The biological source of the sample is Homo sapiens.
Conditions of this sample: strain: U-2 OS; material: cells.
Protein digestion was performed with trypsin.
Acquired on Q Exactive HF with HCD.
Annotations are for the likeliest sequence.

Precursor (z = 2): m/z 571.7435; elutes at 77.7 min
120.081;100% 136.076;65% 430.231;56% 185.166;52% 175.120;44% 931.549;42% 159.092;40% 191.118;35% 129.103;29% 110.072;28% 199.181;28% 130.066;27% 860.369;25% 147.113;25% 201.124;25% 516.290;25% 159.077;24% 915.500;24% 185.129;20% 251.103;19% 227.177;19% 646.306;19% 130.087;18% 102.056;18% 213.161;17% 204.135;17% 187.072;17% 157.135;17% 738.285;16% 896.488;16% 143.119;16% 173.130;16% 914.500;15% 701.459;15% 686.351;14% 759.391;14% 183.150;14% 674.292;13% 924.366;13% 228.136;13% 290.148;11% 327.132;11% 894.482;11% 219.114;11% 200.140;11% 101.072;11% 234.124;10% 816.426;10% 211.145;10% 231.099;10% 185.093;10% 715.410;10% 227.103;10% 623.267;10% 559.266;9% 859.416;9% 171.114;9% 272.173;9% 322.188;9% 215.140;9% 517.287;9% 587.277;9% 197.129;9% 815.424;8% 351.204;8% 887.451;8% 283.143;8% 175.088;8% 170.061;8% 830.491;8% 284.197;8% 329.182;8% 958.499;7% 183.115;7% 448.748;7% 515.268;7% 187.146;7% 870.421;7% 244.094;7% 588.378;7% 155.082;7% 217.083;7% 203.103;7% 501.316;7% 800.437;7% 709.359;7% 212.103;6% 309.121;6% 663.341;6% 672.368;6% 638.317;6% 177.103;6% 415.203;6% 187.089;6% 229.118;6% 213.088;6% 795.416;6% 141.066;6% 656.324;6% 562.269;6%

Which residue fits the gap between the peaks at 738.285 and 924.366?
Gap of 186.081 observed, consistent with residue mass 186.079 for tryptophan (W).

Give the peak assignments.
175.12 [y1]; 623.27 [y4]; 738.29 [y5]; 924.37 [y6]; 219.11 [b2]; 559.27 [y4-CH4SO]; 674.29 [y5-CH4SO]; 860.37 [y6-CH4SO]; 191.12 [a2]; 120.08 [F immonium]; 159.09 [W immonium]

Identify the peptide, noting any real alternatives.
  AFWDDWM(+15.99)R (very high, 99%)

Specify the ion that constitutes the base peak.
At m/z 120.081: F immonium, corresponding to the immonium ion of phenylalanine.

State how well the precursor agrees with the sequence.
Error +6.4 ppm vs. calculated m/z 571.7398.

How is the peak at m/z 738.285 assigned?
The ion observed at m/z 738.285 is y5. It represents the last 5 residues (DDWMR), charge 1+.

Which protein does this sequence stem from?
Alpha-1,3-mannosyl-glycoprotein 2-beta-N-acetylglucosaminyltransferase (MGAT1, P26572), residues 286 to 293.